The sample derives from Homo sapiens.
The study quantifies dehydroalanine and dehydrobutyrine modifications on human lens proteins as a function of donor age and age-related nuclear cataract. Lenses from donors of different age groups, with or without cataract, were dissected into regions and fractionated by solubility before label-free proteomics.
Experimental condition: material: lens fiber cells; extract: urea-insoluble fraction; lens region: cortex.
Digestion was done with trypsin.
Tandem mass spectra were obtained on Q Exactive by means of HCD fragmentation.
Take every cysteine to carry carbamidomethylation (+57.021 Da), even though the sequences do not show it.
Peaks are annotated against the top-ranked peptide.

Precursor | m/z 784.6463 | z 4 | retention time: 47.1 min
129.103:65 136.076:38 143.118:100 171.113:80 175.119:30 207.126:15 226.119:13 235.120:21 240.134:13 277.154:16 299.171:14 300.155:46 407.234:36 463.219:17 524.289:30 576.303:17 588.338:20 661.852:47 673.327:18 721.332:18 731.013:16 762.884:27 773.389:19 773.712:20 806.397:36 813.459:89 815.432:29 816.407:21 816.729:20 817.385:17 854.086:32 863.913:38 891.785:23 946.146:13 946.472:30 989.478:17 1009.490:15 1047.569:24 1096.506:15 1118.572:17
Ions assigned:
- 175.119: y(1)
- 813.459: y(7)
- 407.234: y(7)++
- 1047.569: y(9)
- 524.289: y(9)++
- 661.852: y(12)++
- 863.913: y(16)++
- 854.086: y(23)+++
- 891.785: y(24)+++
- 946.146: y(25)+++
- 171.113: b(2)
- 300.155: b(3)
- 463.219: b(4)
- 576.303: b(5)
- 1118.572: b(10)
- 762.884: b(13)++
- 806.397: b(14)++
- 143.118: a(2)
- 207.126: int. PH-CO
- 226.119: int. PQ
- 235.120: int. PH
- 277.154: int. YL
- 136.076: Imm-Y
- 946.472: y(25)+++ M+1
Peptide: GLQ(deam)YLLEKGDYKDSSDFGAPHPQVQSVR
Probability: 98%
Next best: -
Calculated monoisotopic mass: 3134.5309 Da
Precursor error: +8.0 ppm
Share of listed intensity explained: 71%
Protein: Beta-crystallin B2 (CRYBB2, P43320)
Protein positions: 161-188
Stretches of unproven order: G1-L2, L6-D10, Y11-K12, S15-D16, F17-A19, P20-H21, P22-V27